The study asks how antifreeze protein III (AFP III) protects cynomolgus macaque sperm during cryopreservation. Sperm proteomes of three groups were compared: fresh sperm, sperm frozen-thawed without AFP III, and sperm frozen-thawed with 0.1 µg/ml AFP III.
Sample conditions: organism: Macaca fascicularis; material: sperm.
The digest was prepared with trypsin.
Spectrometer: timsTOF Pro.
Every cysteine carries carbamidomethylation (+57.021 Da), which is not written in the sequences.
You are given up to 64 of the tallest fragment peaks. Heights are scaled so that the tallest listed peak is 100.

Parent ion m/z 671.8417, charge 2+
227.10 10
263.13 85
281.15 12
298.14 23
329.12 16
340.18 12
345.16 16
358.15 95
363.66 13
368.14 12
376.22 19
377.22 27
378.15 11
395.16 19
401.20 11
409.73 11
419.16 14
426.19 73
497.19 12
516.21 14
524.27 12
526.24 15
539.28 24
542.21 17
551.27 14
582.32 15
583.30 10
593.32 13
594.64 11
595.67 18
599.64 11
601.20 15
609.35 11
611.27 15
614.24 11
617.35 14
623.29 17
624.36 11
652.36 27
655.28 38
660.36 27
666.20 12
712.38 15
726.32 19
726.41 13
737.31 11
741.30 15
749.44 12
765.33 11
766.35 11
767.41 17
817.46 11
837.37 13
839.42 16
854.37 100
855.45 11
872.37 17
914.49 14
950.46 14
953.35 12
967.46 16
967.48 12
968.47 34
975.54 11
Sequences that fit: {"IEDAPEAQILPF": 0.99}
Chemical formula: C62H95N13O20
Precursor error: -9.5 ppm
Share of listed intensity explained: 40%
Cleavages seen: 8 of 11
Measured neutral mass: 1341.669 Da
Cleavage: one end was not made by the enzyme
Order taken from the database: I1-D3, P11-F12
Fragment ions:
| m/z | ion |
|---|---|
| 263.13 | y2 |
| 298.14 | APE internal |
| 358.15 | b3 |
| 376.22 | y3 |
| 526.24 | b5 |
| 539.28 | PEAQI internal |
| 652.36 | PEAQIL internal |
| 655.28 | b6 |
| 726.32 | b7 |
| 817.46 | y7 |
| 837.37 | b8-NH3 |
| 854.37 | b8 |
| 914.49 | y8 |
| 950.46 | b9-NH3 |
| 967.48 | b9 |